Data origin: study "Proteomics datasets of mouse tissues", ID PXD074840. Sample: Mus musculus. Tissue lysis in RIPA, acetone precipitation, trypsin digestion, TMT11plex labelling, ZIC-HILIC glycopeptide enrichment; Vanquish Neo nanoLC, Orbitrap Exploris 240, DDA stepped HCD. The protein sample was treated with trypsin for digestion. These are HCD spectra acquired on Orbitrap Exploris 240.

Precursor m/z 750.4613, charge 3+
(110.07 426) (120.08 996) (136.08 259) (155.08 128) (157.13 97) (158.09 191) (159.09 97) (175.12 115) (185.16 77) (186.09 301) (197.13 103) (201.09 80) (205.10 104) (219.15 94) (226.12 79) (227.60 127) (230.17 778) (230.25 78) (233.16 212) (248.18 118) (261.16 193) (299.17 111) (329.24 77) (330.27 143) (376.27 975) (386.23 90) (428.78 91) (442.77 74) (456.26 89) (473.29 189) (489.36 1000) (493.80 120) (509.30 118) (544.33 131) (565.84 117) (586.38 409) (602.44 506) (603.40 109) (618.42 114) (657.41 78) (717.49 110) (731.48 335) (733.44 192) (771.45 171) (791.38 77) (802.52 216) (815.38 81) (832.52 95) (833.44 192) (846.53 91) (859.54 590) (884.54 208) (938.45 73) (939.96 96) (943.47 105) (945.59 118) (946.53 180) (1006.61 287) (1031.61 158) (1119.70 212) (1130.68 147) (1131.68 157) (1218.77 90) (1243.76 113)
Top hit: NAIDK(tmt)LFVLFGAEILK(tmt) 99%
Molecular formula: C102[13C]8H179N21[15N]2O26
Calculated mass: 2248.3601 Da
Mass error: +0.9 ppm
Matched intensity: 72%
Backbone bonds with an ion: 13 of 15
From protein: Transaldolase (Taldo1, Q93092)
Organism: Mus musculus
Measured neutral mass: 2248.362 Da
Peaks accounted for:
- imm(F), 120.08
- a2, 158.09
- b2, 186.09
- int AE, 201.09
- int FG, 205.10
- whole tag, 230.17
- int LF-28, 233.16
- int LF, 261.16
- b3, 299.17
- y1, 376.27
- b5(2+), 386.23
- b6(2+), 442.77
- int DK(tmt), 473.29
- y2, 489.36
- b8(2+), 565.84
- int IDK(tmt), 586.38
- y3, 602.44
- int K(tmt)LF, 618.42
- int AIDK(tmt), 657.41
- int K(tmt)LFV, 717.49
- y4, 731.48
- int DK(tmt)LF, 733.44
- b5, 771.45
- y5, 802.52
- y6, 859.54
- b6, 884.54
- y7, 1006.61
- b7, 1031.61
- y8, 1119.70
- b8, 1130.68
- b8 isotope, 1131.68
- y9, 1218.77
- b9, 1243.76